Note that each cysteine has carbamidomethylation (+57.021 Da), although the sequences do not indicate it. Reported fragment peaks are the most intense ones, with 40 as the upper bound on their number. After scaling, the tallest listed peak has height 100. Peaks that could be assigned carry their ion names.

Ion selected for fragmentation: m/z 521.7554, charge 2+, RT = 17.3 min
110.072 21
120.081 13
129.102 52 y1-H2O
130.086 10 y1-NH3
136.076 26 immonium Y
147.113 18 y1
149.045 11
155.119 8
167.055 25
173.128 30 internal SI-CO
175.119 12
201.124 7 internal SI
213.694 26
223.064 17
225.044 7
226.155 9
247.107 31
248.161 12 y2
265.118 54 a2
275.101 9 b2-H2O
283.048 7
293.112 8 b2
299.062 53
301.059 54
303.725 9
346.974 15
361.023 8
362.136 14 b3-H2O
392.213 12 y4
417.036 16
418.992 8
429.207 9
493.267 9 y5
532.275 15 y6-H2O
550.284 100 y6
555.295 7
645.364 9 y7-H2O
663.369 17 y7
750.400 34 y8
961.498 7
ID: EYSIGTGSTK, probability 99%
PTMs: none | Calculated mass: 1041.4979 Da | Error: -1.5 ppm | Bond coverage: 7 of 9 | From protein: Interferon-induced, double-stranded RNA-activated protein kinase (EIF2AK2, P19525) | Protein positions: 141-150 | Order not fixed by the main ion series: E1-Y2, G7-S8

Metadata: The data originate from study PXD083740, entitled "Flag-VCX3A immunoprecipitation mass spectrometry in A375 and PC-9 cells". Biological source: Homo sapiens. Recorded for this sample: material: nuclear extract; genotype: doxycycline-inducible 3xFlag-VCX3A; extract: anti-Flag immunoprecipitate. Proteolysis: trypsin. Recorded with HCD fragmentation (instrument: Q Exactive HF).